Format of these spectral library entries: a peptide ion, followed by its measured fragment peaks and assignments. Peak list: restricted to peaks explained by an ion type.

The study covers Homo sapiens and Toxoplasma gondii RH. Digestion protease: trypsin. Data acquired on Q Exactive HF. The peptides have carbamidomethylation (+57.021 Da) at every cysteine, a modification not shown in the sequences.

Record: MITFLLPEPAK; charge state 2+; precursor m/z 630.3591
120.081,6 immonium F
217.137,32 a2
245.132,9 b2
315.203,49 y3
328.170,8 b3-H2O
346.180,9 b3
362.208,13 internal ITF
395.190,4 internal PEPA
426.237,5 y4-H2O
541.298,100 y5
556.320,4 y10-NH3++
654.383,41 y6
767.467,39 y7
816.467,10 b7
914.529,29 y8
1015.585,93 y9
Probability: 99%

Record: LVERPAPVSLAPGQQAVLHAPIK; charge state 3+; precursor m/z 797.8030
357.250,6 y3
382.226,2 b7++
411.200,2 internal PGQQ
428.289,5 y4
466.275,7 b9-H2O++
475.279,6 b9++
482.238,4 internal PGQQA
565.350,7 y5
581.308,3 internal PGQQAV
621.357,4 y12-NH3++
629.869,26 y12++
666.399,8 b6
678.431,9 y6
777.508,3 y7
848.532,12 y8
931.540,28 b9-H2O
949.549,37 b9
976.604,3 y9
1062.629,14 b10
1105.680,67 a11
1133.674,100 b11
1258.733,65 y12
Probability: 99%

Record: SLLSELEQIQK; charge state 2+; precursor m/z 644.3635
129.103,2 y1-H2O
147.113,1 y1
173.129,19 a2
201.124,16 b2
217.082,1 internal SE
243.133,2 internal EL
257.161,2 y2-H2O
258.109,2 internal EQ
258.146,5 y2-NH3
275.171,4 y2
312.156,3 internal LSE-H2O
314.209,3 b3
330.166,4 internal LSE
353.180,2 internal LEQ-H2O
371.191,7 internal LEQ
383.230,1 b4-H2O
388.257,8 y3
443.253,1 internal LLSE
459.210,4 internal SELE
484.277,2 internal LEQI
499.294,6 y4-NH3
512.274,2 b5-H2O
516.315,10 y4
627.350,4 y5-H2O
758.443,29 y6
869.473,7 y7-H2O
887.483,23 y7
957.499,9 y8-NH3
974.518,100 y8
1087.602,44 y9
Probability: 99%